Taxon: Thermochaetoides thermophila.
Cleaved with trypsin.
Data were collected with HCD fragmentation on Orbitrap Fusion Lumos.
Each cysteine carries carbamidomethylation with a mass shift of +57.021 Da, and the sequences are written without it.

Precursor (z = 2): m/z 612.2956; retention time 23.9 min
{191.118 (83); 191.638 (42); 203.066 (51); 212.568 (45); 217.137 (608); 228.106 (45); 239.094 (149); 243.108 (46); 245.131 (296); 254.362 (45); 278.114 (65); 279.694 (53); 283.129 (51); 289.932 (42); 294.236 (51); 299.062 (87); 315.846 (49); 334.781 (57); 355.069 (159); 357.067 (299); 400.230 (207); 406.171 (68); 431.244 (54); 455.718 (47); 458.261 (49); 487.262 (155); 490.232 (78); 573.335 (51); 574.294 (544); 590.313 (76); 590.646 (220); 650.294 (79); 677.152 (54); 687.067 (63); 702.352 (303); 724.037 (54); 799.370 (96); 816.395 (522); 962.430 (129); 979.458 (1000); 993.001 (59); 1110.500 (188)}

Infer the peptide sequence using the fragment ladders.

The precursor has m/z 612.2956 and charge 2+, which gives a neutral mass of 1222.577 Da.

We read the y series from the C-terminus, starting from water plus a proton (19.018):
y? 400.230: +381.212 = a stretch that the mass alone does not identify
y? 487.262: +87.032 = S
y? 574.294: +87.032 = S
y? 702.352: +128.058 = Q
y? 816.395: +114.043 = N
y? 979.458: +163.063 = Y
y? 1110.500: +131.042 = M
From: last y ion; to: whole peptide (MH+); difference: 113.08 = L/I

b series from the N-terminal end, starting value H+ (1.007):
b2 245.131: +244.124 = tentatively F + P, or L/I + M, order unknown
b? 650.294: +405.163 = a stretch that the mass alone does not identify

Reading, N- to C-terminus: LMYNQSS(381.212 Da) (unresolved stretches are given as masses). I and L are not distinguished.

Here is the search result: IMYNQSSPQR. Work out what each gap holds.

The gap of 381.212 is PQR, calculated 381.212.
The whole peptide comes to 1222.576 Da, against 1222.577 measured.

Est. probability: 99%
Fragment assignments: 217.137 (a2); 243.108 (int NQ); 245.131 (b2); 278.114 (int YN); 400.230 (y3); 406.171 (int YNQ); 487.262 (y4); 490.232 (y8 2+); 574.294 (y5); 650.294 (b5); 702.352 (y6); 799.370 (y7-NH3); 816.395 (y7); 962.430 (y8-NH3); 979.458 (y8); 1110.500 (y9)